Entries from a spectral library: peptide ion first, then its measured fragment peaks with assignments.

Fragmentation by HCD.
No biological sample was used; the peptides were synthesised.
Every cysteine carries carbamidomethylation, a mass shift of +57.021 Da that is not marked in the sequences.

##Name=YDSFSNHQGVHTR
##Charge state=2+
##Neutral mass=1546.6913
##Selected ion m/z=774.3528
110.071=34 (Imm-H);
120.080=23 (Imm-F);
129.102=11;
136.076=61 (Imm-Y);
175.119=41 (y1);
207.113=30 (int SF-CO);
233.092=17;
235.083=7;
235.108=18 (int SF);
251.101=22 (a2);
252.108=8 (int NH);
266.124=10 (int HQ);
276.168=32 (y2);
279.097=73 (b2);
294.153=8;
332.122=8;
339.138=9 (int SNH);
348.118=27 (b3-H2O);
366.128=43 (b3);
396.199=13 (y3-NH3);
400.205=9;
413.224=51 (y3);
417.719=14 (y7++);
467.193=9;
509.739=10 (y9-NH3++);
512.298=17 (y4);
518.264=7 (y9++);
524.231=7;
552.286=11 (y5-NH3);
569.315=99 (y5);
573.242=9;
583.777=8;
591.794=8 (y10++);
626.798=16 (y11-NH3++);
635.302=27 (y11++);
663.330=10;
679.361=10 (y6-H2O);
680.343=27 (y6-NH3);
684.305=11 (y12-NH3++);
690.288=7;
692.824=13 (y12++);
697.374=100 (y6);
701.307=7;
707.365=9;
739.316=7;
756.375=9;
765.843=19 (parent-NH3++);
806.333=7;
807.339=9;
817.403=8 (y7-NH3);
823.328=10;
834.437=64 (y7);
851.329=13 (b7);
914.423=8;
931.448=9 (y8-NH3);
948.473=33 (y8);
1017.507=9 (y9-H2O);
1018.479=17 (y9-NH3);
1035.506=65 (y9);
1036.524=28;
1182.579=14 (y10);
1269.599=15 (y11);
1384.646=8 (y12);
1448.756=7
//
Conf.: 99%